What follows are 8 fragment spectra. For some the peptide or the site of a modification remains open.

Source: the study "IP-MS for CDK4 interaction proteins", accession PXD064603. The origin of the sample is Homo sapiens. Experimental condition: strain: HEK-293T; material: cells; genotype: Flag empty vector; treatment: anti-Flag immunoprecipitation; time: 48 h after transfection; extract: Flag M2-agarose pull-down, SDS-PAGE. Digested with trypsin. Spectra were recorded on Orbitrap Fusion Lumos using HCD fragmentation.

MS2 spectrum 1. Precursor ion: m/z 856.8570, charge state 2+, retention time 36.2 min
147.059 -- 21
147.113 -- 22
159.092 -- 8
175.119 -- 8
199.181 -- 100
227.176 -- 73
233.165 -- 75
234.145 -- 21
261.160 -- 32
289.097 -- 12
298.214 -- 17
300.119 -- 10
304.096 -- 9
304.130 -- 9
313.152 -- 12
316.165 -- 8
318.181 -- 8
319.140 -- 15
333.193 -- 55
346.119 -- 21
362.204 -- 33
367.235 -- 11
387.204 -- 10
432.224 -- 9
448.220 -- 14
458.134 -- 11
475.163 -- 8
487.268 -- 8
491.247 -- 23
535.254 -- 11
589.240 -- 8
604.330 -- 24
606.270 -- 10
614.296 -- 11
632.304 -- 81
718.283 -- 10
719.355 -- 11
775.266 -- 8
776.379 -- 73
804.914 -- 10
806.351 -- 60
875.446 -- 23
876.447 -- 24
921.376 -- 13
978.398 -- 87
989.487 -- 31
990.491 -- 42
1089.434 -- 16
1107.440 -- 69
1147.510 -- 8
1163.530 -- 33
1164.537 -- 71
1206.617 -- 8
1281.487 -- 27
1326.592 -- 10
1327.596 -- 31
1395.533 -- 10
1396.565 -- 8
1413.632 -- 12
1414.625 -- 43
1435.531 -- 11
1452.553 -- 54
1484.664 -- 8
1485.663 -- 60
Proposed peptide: LFGNM[Carbamidomethyl]EGDC[Carbamidomethyl]PSDWK
Match probability: 0.30
Close rivals: LFGNMEGD[Carbamidomethyl]C[Carbamidomethyl]PSDWK (0.25); LFGNME[Carbamidomethyl]GDC[Carbamidomethyl]PSDWK (0.20)
What each peak is (top candidate):
* 147.113 = y1
* 159.092 = imm. W
* 233.165 = a2
* 261.160 = b2
* 300.119 = internal PSD
* 316.165 = y2-17
* 318.181 = b3
* 319.140 = internal FGN
* 333.193 = y2
* 432.224 = b4
* 448.220 = y3
* 535.254 = y4
* 614.296 = y5-18
* 632.304 = y5
* 806.351 = b7
* 921.376 = b8
* 1281.487 = y10
* 1395.533 = y11
* 1435.531 = y12-17
* 1452.553 = y12

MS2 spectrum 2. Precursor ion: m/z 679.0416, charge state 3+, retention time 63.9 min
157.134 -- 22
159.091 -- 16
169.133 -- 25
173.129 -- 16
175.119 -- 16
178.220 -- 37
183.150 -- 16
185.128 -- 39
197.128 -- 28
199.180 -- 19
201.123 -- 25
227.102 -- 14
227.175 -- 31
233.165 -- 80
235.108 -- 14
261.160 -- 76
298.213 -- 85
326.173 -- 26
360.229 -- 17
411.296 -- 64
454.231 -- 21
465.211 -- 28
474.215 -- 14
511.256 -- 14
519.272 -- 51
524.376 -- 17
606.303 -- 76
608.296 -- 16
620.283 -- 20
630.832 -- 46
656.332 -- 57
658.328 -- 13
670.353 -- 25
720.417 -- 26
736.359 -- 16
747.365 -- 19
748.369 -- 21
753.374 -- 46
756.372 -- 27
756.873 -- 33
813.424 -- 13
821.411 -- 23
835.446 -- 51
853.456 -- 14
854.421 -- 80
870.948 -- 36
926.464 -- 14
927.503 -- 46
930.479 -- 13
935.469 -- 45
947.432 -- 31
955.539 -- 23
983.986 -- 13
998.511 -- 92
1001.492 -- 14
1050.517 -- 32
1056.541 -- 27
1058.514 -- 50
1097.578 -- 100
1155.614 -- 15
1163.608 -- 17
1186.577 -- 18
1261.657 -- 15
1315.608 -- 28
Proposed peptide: ALLLLPVEQGFTFSGIC[Propionamide]R
Match probability: 0.70
Close rivals: none
What each peak is:
* 157.134 = a2
* 175.119 = y1
* 185.128 = b2
* 298.213 = b3
* 326.173 = internal PVE
* 411.296 = b4
* 454.231 = internal PVEQ
* 511.256 = internal PVEQG
* 519.272 = y4
* 524.376 = b5
* 606.303 = y5
* 747.365 = y13-18(2+)
* 753.374 = y6
* 756.372 = y13(2+)
* 756.873 = y13(2+) M+1
* 854.421 = y7
* 1001.492 = y8
* 1058.514 = y9
* 1186.577 = y10
* 1315.608 = y11

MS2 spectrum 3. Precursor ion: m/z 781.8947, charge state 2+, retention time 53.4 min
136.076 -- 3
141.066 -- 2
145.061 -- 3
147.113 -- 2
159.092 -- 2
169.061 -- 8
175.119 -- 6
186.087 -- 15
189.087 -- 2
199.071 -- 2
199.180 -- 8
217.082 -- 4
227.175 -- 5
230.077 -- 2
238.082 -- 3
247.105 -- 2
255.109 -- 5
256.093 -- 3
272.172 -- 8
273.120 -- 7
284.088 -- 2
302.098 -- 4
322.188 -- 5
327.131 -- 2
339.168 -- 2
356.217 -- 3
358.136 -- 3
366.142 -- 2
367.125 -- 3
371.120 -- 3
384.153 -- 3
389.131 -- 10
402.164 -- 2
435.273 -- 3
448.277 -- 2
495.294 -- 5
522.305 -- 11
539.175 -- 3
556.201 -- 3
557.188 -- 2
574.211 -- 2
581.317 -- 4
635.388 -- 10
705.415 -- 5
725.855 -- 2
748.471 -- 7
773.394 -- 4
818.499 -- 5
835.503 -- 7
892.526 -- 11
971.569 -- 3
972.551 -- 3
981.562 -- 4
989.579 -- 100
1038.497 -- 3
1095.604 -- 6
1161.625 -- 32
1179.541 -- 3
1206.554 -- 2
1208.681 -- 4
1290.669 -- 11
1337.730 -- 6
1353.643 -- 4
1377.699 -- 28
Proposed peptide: GQSED[Carbamidomethyl]PGSLLSLFR
Match probability: 0.90
Close rivals: none
Formula: C67H107N19O24; Matched intensity: 80%; Bond coverage: 12 of 13; Organism: Homo sapiens
What each peak is:
* 145.061 = internal GS
* 169.061 = b2-17
* 175.119 = y1
* 186.087 = b2
* 189.087 = internal SE-28
* 199.071 = internal SE-18
* 199.180 = internal LL-28
* 217.082 = internal SE
* 227.175 = internal LL
* 255.109 = b3-18
* 256.093 = b3-17
* 273.120 = b3
* 284.088 = internal ED[Carbamidomethyl]-18
* 302.098 = internal ED[Carbamidomethyl]
* 322.188 = y2
* 327.131 = internal D[Carbamidomethyl]PG
* 371.120 = internal SED[Carbamidomethyl]-18
* 384.153 = b4-18
* 389.131 = internal SED[Carbamidomethyl]
* 402.164 = b4
* 435.273 = y3
* 495.294 = y9(2+)
* 522.305 = y4
* 556.201 = b5-18
* 557.188 = b5-17
* 574.211 = b5
* 581.317 = y10(2+)
* 635.388 = y5
* 748.471 = y6
* 835.503 = y7
* 892.526 = y8
* 971.569 = y9-18
* 972.551 = y9-17
* 989.579 = y9
* 1161.625 = y10
* 1290.669 = y11
* 1377.699 = y12

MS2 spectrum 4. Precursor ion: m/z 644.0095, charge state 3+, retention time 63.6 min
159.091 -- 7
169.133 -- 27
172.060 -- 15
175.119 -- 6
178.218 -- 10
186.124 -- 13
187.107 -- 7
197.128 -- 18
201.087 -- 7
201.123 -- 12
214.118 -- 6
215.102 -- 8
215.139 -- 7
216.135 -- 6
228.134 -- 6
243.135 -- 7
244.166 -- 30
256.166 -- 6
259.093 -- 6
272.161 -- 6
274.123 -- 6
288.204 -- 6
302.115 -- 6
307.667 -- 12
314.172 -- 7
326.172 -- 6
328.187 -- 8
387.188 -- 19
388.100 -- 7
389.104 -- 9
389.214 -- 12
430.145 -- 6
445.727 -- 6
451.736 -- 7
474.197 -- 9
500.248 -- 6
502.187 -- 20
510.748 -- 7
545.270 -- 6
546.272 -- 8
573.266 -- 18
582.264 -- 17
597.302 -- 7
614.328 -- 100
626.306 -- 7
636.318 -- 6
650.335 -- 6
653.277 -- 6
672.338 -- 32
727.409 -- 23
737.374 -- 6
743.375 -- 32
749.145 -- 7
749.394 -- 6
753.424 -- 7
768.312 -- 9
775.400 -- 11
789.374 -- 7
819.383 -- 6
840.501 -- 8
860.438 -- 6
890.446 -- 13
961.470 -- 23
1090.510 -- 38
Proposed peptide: [Carbamidomethyl]-TIDWVAFAEIIPQNQK
Match probability: 0.45
Close rivals: TID[Carbamidomethyl]WVAFAEIIPQNQK (0.30)
What each peak is (top candidate):
* 159.091 = imm. W
* 201.087 = internal AE
* 215.139 = internal EI-28
* 243.135 = internal EI
* 244.166 = a2
* 272.161 = b2
* 302.115 = internal DW
* 307.667 = y5(2+)
* 314.172 = internal AEI
* 387.188 = b3
* 389.214 = y3
* 500.248 = y4-17
* 545.270 = a4
* 573.266 = b4
* 597.302 = y5-17
* 614.328 = y5
* 672.338 = b5
* 727.409 = y6
* 743.375 = b6
* 840.501 = y7
* 890.446 = b7
* 961.470 = b8
* 1090.510 = b9

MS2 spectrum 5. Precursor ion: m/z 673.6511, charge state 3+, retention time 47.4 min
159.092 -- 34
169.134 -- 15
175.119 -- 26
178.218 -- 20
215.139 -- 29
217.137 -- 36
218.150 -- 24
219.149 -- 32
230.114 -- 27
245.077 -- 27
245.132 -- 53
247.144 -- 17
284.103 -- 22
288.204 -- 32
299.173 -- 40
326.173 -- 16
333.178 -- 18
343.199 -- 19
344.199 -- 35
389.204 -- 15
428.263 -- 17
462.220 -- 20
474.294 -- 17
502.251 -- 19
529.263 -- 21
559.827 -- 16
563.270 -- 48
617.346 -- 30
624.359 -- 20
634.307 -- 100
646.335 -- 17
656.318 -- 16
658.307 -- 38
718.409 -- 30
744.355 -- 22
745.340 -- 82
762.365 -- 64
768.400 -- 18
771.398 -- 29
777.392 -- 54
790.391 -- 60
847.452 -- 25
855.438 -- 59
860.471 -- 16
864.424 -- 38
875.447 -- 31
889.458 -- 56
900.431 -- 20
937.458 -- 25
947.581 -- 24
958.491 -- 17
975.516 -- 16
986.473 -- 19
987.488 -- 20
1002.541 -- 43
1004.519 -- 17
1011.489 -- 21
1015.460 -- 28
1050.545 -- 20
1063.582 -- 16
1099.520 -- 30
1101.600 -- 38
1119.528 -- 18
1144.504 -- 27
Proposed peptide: TQLE[Carbamidomethyl]ELEDELQATEDAK
Match probability: 0.70
Close rivals: TQLEE[Carbamidomethyl]LEDELQATEDAK (0.05)
What each peak is (top candidate):
* 218.150 = y2
* 230.114 = b2
* 326.173 = b3-17
* 333.178 = y3
* 343.199 = b3
* 462.220 = y4
* 529.263 = b4
* 563.270 = y5
* 634.307 = y6
* 658.307 = b5
* 744.355 = y7-18
* 745.340 = y7-17
* 762.365 = y7
* 771.398 = b6
* 875.447 = y8
* 900.431 = b7
* 986.473 = y9-18
* 1015.460 = b8
* 1119.528 = y10
* 1144.504 = b9

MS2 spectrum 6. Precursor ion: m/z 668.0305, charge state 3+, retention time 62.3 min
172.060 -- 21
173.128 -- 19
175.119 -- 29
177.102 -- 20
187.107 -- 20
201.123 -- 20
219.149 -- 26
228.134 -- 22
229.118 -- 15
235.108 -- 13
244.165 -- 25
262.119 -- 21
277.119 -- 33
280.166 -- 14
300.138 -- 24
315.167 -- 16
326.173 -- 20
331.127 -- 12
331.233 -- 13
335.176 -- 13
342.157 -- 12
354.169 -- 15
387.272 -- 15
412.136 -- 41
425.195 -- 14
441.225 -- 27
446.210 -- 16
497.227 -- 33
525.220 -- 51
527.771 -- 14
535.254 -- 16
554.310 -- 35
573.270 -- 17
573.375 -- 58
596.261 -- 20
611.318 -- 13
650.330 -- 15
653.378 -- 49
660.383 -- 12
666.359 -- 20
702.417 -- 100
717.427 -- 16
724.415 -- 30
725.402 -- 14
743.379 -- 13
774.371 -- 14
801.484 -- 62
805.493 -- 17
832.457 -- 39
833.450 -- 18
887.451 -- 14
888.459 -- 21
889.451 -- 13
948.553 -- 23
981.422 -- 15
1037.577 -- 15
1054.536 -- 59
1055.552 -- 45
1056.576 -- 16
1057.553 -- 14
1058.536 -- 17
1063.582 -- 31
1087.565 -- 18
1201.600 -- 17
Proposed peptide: FH[Carbamidomethyl]VLVASQDFVESVLVR
Match probability: 0.60
Close rivals: [Carbamidomethyl]-FHVLVASQDFVESVLVR (0.10)
What each peak is (top candidate):
* 175.119 = y1
* 331.127 = internal SQD
* 342.157 = b2
* 387.272 = y3
* 441.225 = b3
* 527.771 = b9(2+)
* 554.310 = b4
* 573.375 = y5
* 653.378 = b5
* 666.359 = y12-18(2+)
* 702.417 = y6
* 724.415 = b6
* 801.484 = y7
* 948.553 = y8
* 1054.536 = b9
* 1063.582 = y9
* 1201.600 = b10

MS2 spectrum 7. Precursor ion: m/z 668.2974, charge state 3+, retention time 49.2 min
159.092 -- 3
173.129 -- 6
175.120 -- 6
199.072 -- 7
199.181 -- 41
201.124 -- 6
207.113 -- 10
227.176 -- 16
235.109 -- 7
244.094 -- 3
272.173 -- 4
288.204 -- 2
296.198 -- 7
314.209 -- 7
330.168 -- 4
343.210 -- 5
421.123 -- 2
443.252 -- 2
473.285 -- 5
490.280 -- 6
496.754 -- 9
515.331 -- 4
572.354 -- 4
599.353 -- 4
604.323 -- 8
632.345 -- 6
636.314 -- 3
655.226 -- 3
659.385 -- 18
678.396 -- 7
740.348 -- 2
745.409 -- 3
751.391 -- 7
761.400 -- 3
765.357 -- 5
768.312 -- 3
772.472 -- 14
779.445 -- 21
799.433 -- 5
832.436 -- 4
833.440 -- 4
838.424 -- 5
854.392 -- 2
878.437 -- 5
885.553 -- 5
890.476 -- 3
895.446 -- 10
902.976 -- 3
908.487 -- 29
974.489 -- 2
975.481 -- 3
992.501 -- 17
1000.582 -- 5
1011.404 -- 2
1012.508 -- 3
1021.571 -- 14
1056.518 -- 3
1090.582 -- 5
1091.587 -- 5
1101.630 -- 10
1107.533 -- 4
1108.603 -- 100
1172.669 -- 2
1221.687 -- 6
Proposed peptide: AYDC[Propionamide]MLQDPGSFNFAPR
Match probability: 0.70
Close rivals: none
What each peak is:
* 175.120 = y1
* 207.113 = a2
* 235.109 = b2
* 272.173 = y2
* 343.210 = y3
* 421.123 = internal DC[Propionamide]M
* 490.280 = y4
* 496.754 = y9(2+)
* 604.323 = y5
* 655.226 = b5
* 751.391 = y6
* 768.312 = b6
* 838.424 = y7
* 895.446 = y8
* 974.489 = y9-18
* 975.481 = y9-17
* 992.501 = y9
* 1011.404 = b8
* 1107.533 = y10

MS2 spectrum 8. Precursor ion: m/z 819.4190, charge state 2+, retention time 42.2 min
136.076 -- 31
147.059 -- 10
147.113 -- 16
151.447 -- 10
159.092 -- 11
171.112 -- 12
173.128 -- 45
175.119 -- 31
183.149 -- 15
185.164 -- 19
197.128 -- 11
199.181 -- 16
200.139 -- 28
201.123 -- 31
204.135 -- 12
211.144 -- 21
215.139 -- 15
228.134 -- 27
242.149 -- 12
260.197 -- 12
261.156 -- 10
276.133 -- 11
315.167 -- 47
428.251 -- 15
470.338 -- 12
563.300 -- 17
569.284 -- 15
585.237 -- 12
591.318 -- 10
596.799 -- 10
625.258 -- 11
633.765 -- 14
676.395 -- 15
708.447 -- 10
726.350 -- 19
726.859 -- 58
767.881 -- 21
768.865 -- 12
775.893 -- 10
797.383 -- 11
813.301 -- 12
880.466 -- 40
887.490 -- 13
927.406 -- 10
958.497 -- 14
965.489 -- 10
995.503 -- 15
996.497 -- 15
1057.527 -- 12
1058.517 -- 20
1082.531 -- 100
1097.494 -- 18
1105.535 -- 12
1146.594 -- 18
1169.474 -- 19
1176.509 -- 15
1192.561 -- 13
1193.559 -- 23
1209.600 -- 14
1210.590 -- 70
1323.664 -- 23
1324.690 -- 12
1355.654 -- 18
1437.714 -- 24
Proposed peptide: TVNLQSDGFIC[Propionamide]TIR
Match probability: 0.70
Close rivals: none
What each peak is:
* 173.128 = a2
* 175.119 = y1
* 197.128 = internal TI-18
* 200.139 = internal NL-28
* 201.123 = b2
* 215.139 = internal TI
* 228.134 = internal NL
* 242.149 = internal LQ
* 315.167 = b3
* 428.251 = b4
* 563.300 = y4
* 596.799 = y10-18(2+)
* 797.383 = b8-18
* 880.466 = y7
* 995.503 = y8
* 1057.527 = b10-18
* 1058.517 = b10-17
* 1082.531 = y9
* 1193.559 = y10-17
* 1210.590 = y10
* 1323.664 = y11
* 1437.714 = y12